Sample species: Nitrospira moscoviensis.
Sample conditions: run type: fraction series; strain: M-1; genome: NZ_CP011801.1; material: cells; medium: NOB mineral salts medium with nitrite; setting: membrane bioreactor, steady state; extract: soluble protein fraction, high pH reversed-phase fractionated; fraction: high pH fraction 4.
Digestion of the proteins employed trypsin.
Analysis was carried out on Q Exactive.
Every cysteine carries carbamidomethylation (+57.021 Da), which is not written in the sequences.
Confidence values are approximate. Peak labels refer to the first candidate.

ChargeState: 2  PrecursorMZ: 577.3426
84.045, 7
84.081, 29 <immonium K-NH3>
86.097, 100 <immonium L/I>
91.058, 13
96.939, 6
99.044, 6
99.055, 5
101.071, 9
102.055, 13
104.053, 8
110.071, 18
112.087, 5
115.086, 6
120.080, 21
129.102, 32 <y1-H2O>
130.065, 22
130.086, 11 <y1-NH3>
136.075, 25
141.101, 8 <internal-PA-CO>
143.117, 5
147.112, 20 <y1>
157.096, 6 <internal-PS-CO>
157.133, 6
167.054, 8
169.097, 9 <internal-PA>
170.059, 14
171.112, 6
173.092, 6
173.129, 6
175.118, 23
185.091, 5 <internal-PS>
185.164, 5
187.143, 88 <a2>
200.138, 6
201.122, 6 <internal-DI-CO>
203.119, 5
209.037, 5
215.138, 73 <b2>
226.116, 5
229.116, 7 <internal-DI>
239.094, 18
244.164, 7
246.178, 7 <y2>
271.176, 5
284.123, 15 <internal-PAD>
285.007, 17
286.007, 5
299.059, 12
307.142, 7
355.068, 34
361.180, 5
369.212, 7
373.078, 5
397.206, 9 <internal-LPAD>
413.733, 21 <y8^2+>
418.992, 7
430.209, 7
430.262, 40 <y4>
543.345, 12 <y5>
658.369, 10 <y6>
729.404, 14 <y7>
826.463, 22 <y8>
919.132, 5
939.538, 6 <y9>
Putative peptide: TLLPADIPSVK, probability 99%
Modified residues: none | Formula: C53H92N12O16 | Theoretical neutral mass: 1152.6754 Da | Precursor error: -4.1 ppm | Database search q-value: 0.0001 | From protein: Putative Universal stress protein (NITMOv2_3935, A0A0K2GH84) | Precursor neutral mass: 1152.671 Da | Order not fixed by the main ion series: T1-L2, P8-S9